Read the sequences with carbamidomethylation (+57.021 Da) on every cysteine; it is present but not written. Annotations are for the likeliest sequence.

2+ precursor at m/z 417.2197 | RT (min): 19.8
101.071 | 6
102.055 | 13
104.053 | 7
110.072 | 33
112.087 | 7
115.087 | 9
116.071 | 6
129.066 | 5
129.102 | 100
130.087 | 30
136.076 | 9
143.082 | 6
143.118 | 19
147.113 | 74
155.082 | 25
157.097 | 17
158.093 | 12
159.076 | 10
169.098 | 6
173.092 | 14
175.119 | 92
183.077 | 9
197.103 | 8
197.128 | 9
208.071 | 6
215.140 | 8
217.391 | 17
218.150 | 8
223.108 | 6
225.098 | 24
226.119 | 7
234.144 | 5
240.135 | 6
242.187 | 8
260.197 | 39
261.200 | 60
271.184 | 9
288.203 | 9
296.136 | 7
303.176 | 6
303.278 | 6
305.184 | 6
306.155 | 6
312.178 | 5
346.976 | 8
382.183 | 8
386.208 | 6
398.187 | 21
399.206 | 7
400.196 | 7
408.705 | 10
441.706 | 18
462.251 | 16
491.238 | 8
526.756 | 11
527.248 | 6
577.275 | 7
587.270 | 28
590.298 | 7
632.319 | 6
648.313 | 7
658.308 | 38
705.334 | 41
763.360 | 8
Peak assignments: y1 (175.119), y7 (705.334), y4 (462.251), y1-NH3 (158.093), parent-NH3++ (408.705), y5 (577.275), y6 (648.313), immonium M (104.053), immonium R-NH3 (112.087), b3-NH3 (240.135), b2-NH3 (169.098), y2 (306.155)
Suggested sequence: KGADGVMR
Estimated confidence: 99%
Not ruled out: none found
Mods: none
Error: +2.8 ppm
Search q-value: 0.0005
Observed mass: 832.425 Da

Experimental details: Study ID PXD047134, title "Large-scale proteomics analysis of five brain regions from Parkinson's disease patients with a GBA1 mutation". The sample is from Homo sapiens. Sample details: material: brain tissue; clinical group: control. The enzyme used for digestion was trypsin. Acquired on Q Exactive HF with HCD.